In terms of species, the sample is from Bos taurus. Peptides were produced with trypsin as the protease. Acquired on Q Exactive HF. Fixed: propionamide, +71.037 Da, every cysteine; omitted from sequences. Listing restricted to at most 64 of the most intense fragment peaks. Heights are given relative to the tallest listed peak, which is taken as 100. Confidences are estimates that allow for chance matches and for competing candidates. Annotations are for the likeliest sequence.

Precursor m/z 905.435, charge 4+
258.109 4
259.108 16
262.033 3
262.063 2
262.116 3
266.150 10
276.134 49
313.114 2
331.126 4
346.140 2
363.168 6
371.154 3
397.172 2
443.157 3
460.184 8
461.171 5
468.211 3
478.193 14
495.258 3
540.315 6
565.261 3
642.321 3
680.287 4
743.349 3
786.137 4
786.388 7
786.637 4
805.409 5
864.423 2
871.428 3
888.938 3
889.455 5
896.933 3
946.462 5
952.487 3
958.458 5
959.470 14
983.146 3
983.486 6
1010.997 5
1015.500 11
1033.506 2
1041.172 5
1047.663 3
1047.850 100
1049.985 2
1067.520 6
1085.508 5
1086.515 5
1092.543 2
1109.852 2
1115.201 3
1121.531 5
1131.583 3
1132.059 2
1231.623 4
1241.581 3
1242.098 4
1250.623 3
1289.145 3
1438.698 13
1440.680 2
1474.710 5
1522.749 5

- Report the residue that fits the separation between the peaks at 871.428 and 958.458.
  The residue matching the gap of 87.030 is serine (S), residue mass 87.032.

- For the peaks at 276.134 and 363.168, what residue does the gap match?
  The spacing comes out at 87.034. That corresponds to serine (S), residue mass 87.032.

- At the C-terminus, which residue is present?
  Residue: lysine (K).

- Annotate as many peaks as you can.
  495.258 y(5) | 642.321 y(6) | 871.428 y(8) | 958.458 y(9) | 1121.531 y(10) | 888.938 y(16)^2 | 946.462 y(17)^2 | 1010.997 y(18)^2 | 1067.520 y(19)^2 | 1131.583 y(20)^2 | 1231.623 y(22)^2 | 1289.145 y(23)^2 | 1438.698 y(26)^2 | 959.470 y(26)^3 | 983.146 y(27)^3 | 1522.749 y(28)^2 | 1015.500 y(28)^3 | 1047.850 y(29)^3 | 1115.201 y(31)^3 | 276.134 b(2) | 363.168 b(3) | 478.193 b(4) | 743.349 b(7) | 864.423 b(16)^2 | 1474.710 y(14)-NH3 | 259.108 b(2)-NH3 | 346.140 b(3)-NH3 | 460.184 b(4)-H2O | 461.171 b(4)-NH3 | 266.150 internal PPA | 313.114 internal QSD-H2O | 331.126 internal QSD | 371.154 internal APSD | 397.172 internal SDPP | 468.211 internal PAPSD | 565.261 internal PPAPSD | 983.486 y(27)^3 13C

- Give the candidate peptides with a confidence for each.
  1. FQSDPPAPSDDSIKIEDREGITVYSTQFGGYAK (prob. 99%)